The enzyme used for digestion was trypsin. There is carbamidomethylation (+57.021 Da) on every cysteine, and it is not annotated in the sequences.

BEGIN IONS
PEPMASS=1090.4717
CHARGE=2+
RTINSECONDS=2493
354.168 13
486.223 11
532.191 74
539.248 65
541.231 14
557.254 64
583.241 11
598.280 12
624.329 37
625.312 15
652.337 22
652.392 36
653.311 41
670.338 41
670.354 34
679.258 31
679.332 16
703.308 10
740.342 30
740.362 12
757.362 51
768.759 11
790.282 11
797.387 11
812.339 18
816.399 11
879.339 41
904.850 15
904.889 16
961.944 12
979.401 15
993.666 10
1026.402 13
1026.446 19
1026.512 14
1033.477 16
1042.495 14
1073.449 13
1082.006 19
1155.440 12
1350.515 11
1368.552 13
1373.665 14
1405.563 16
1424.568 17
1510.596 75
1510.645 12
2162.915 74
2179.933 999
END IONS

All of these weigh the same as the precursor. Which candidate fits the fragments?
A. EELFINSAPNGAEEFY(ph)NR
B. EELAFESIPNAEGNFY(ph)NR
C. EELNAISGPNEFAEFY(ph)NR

Candidate C. b and y ions matched in the spectrum: 3 for A, 3 for B and 12 for C.

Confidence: 99%
Fragment annotation: 532.191 -> y3, 679.258 -> y4, 879.339 -> y6, 1026.402 -> y7, 1155.440 -> y8, 1510.596 -> y12, 812.339 -> y13++, 904.889 -> y15++, 486.223 -> b4, 557.254 -> b5, 670.338 -> b6, 757.362 -> b7, 790.282 -> y5-H2O, 1405.563 -> y11-H2O, 354.168 -> b3-H2O, 539.248 -> b5-H2O, 652.337 -> b6-H2O, 653.311 -> b6-NH3, 740.342 -> b7-NH3, 2179.933 -> parent